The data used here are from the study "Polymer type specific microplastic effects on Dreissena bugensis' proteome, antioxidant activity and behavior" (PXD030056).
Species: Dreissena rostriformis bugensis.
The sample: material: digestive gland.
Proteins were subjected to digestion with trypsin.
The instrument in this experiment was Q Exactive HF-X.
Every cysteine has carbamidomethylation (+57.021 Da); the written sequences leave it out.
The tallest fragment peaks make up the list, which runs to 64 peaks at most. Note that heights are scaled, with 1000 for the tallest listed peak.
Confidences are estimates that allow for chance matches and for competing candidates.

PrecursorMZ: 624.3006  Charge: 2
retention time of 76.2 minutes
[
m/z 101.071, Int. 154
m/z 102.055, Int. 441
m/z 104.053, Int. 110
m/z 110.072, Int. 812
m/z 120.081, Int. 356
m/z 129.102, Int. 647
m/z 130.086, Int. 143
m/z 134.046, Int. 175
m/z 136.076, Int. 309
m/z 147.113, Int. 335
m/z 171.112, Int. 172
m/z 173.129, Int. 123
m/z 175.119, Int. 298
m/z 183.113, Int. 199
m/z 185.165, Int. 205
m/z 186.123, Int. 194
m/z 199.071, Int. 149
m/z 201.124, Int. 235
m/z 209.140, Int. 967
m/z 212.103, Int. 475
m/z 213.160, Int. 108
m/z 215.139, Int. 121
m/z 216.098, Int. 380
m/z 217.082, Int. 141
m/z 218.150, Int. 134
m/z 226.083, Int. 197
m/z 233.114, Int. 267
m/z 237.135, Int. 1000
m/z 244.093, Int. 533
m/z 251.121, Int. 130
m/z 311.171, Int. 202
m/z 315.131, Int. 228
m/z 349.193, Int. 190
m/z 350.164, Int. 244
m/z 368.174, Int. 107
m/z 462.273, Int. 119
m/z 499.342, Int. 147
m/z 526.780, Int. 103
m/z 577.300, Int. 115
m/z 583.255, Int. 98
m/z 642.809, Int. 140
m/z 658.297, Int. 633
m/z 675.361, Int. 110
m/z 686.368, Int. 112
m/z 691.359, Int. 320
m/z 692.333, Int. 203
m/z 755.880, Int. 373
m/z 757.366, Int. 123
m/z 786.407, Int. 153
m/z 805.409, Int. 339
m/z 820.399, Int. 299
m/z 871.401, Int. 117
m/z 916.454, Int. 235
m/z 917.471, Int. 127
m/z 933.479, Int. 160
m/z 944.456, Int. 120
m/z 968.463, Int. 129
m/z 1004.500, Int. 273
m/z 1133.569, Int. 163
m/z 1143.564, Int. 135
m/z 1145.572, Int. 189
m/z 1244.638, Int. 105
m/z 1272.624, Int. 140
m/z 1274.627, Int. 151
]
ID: NEAQLDDIMAK
Probability: 99%
Mods: none
Chemical formula: C51H86N14O20S
Monoisotopic mass: 1246.5864 Da
Error: +0.2 ppm
Intensity explained: 34%
Backbone bonds with an ion: 10 of 10
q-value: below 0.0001
Source protein: Tudor domain-containing protein 1 (DPMN_081102, A0A9D3Y866)
Precursor neutral mass: 1246.587 Da
Residues the ladder does not order: none
Peak annotations: y1 +K 147.11, y2 +A 218.15, y3 +M 349.19, y4 +I 462.27, y5 +D 577.30, y6 +D 692.33, y7 +L 805.41, y8 +Q 933.48, y9 +A 1004.50, y10 +E 1133.57, b2 +NE 244.09, b3 +A 315.13, y1-H2O 129.10, y1-NH3 130.09, y2-NH3 201.12, y8-NH3 916.45, b2-H2O 226.08, a2 216.10, immonium Q 101.07, immonium E 102.06, immonium M 104.05